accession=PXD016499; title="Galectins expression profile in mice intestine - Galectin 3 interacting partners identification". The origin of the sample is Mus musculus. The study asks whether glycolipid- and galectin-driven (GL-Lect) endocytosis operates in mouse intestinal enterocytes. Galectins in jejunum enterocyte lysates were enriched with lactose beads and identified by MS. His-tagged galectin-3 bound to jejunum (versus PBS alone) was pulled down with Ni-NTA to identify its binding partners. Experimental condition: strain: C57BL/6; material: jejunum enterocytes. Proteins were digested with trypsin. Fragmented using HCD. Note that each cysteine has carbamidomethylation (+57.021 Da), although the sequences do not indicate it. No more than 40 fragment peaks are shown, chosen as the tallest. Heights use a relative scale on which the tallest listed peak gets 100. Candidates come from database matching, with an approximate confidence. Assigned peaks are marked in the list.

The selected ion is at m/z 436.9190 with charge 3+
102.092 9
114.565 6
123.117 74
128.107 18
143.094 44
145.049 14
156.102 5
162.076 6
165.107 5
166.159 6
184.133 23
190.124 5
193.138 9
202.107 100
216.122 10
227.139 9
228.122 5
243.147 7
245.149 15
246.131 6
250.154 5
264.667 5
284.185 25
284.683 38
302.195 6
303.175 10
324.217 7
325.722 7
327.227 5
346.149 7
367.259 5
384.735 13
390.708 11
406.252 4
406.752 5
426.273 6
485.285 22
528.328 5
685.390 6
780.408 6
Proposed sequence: unassigned